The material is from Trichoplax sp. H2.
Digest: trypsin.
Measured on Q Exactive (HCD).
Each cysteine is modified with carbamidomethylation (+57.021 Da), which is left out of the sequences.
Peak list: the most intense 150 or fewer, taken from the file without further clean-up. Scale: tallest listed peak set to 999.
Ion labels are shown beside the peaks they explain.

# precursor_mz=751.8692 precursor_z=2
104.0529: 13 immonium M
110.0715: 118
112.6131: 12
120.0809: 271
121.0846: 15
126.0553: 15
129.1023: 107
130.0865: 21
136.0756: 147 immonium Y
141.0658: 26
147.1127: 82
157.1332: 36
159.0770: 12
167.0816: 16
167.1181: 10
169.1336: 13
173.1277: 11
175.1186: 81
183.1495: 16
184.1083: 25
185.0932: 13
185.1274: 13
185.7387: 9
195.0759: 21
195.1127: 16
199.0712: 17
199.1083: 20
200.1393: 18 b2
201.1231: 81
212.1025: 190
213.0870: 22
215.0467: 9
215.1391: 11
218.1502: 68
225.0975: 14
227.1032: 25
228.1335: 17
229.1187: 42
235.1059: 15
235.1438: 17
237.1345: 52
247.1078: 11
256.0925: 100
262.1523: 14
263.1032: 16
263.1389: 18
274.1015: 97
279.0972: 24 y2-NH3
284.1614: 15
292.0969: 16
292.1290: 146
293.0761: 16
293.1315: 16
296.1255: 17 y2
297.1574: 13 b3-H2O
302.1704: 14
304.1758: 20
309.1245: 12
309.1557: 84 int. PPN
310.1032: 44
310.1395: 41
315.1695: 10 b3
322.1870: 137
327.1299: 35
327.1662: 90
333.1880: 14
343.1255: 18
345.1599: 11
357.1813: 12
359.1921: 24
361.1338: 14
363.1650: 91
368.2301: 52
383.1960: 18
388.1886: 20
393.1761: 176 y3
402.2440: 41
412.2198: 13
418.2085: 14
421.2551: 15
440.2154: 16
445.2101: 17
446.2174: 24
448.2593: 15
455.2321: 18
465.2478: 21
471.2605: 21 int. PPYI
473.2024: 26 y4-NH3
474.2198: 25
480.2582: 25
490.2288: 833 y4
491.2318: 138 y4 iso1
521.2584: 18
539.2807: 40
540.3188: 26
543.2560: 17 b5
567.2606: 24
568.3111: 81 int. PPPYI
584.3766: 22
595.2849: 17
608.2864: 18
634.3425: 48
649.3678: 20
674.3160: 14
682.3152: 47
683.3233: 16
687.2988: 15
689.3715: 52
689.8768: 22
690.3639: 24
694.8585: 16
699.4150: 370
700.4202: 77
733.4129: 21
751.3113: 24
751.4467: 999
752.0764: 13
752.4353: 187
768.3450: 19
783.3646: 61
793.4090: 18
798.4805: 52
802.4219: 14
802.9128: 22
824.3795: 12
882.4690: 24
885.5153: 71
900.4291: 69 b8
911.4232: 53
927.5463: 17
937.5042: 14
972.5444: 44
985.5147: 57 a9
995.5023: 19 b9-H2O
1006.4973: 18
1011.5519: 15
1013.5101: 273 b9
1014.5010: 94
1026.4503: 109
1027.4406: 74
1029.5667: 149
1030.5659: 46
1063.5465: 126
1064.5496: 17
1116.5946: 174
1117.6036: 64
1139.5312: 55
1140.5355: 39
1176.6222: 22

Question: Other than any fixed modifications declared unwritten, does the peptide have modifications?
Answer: No, there is none to report.

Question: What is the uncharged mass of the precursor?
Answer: 1501.724 Da, obtained as 2 × (m/z − 1.00728).

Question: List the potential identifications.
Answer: KADMPPPYIPPNY (prob. 0.99)

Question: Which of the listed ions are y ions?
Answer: y2, y3 and y4.

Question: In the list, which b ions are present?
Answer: b2, b3, b5, b8 and b9.